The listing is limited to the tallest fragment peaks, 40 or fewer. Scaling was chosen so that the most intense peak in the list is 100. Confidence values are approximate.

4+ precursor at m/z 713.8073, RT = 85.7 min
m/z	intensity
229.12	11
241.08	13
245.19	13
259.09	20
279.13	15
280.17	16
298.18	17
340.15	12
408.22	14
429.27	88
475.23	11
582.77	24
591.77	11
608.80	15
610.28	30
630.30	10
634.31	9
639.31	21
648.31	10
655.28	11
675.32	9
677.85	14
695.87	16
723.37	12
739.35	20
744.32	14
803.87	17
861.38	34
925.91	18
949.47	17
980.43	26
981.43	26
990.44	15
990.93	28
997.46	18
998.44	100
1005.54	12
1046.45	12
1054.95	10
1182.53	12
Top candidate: EEVEWAEEEDEQDREPEISDFNK 0.99
Calculated mass: 2851.1944 Da
Share of listed intensity explained: 39%
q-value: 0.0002
Taxon: Saccharomyces cerevisiae
Assigned peaks: y3 at 408.22; y5 at 610.28; y6 at 723.37; y8 at 949.47; y8++ at 475.23; y11++ at 675.32; y12++ at 739.35; y13++ at 803.87; y14++ at 861.38; y15++ at 925.91; y17++ at 1054.95; b2 at 259.09; b6 at 744.32; y10-H2O++ at 608.80; y16-H2O++ at 981.43; b2-H2O at 241.08; b3-H2O at 340.15; b5-H2O at 655.28; int(EV) at 229.12

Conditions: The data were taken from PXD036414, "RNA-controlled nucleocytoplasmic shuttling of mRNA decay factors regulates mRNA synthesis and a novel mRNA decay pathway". The material is from Saccharomyces cerevisiae. Sample conditions: treatment: anti-FLAG pull-down (bait Xrn1-FLAG); extract: SDS-PAGE in-gel tryptic digest. Proteolysis: trypsin. Fragmentation was carried out by HCD, with Q Exactive as the instrument.